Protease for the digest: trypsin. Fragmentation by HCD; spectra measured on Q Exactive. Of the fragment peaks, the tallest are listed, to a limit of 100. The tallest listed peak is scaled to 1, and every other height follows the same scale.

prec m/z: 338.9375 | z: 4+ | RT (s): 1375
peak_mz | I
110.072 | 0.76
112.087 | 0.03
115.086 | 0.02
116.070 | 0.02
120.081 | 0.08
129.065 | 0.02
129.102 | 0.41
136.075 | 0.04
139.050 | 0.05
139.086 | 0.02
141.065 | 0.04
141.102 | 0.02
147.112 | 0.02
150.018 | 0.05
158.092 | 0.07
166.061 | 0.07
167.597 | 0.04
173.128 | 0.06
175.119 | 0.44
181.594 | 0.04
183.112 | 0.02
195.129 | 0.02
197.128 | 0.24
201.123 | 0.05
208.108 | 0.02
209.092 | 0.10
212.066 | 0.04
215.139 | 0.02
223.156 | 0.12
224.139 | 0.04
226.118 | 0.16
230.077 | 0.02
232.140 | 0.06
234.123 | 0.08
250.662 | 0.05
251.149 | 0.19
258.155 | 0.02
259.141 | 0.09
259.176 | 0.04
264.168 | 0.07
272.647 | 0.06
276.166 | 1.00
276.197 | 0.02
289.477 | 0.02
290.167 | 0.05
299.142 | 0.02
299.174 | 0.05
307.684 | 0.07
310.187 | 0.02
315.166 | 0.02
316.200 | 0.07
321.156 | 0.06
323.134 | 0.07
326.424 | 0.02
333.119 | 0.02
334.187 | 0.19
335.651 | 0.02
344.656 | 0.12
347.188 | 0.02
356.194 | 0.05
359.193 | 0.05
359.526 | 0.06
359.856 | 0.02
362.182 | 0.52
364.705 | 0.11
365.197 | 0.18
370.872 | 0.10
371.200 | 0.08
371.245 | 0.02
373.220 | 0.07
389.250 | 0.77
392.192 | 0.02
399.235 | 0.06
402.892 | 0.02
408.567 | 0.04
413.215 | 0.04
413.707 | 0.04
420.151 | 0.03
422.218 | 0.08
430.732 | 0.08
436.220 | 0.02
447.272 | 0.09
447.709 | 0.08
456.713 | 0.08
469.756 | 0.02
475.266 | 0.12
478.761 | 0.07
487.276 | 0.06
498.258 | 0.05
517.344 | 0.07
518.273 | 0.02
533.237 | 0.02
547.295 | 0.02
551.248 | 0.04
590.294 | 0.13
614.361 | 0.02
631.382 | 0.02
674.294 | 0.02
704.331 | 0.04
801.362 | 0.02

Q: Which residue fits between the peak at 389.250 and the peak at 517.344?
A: It works out to 128.094, which fits lysine (K) (residue mass 128.095).

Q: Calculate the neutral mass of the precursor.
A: With 1.00728 as the proton mass, (m/z − 1.00728) × 4 = 1351.721 Da.

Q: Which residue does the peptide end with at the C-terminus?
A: Arginine, written R.

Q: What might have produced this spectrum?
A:
* ELHLDNNKLTR - 99%

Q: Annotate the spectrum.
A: 110.072 imm. H | 112.087 imm. R-NH3 | 158.092 y1-NH3 | 175.119 y1 | 181.594 b3-H2O^2 | 195.129 y3^2 | 215.139 a2 | 223.156 int(LH-CO) | 230.077 int(DN) | 250.662 y4-NH3^2 | 251.149 int(LH) | 258.155 y2-H2O | 259.141 y2-NH3 | 259.176 y4^2 | 276.166 y2 | 307.684 y5-NH3^2 | 316.200 y5^2 | 359.856 b9^3 | 362.182 b3-H2O | 364.705 y6-NH3^2 | 370.872 y9^3 | 371.245 y3-H2O | 373.220 y6^2 | 389.250 y3 | 408.567 y10^3 | 422.218 y7-NH3^2 | 430.732 y7^2 | 475.266 b4-H2O | 478.761 y8-NH3^2 | 487.276 y8^2 | 517.344 y4 | 547.295 y9-NH3^2 | 590.294 b5-H2O | 614.361 y5-NH3 | 631.382 y5 | 704.331 b6-H2O

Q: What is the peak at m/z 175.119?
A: The m/z 175.119 peak is y1, meaning the last residue (R), charge 1+.

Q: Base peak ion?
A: The peak at m/z 276.166 is the ion y2, which here means the last 2 residues (TR), charge 1+.

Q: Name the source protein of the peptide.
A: Decorin (DCN, P07585), residues 273 to 283.

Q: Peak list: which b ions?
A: b9.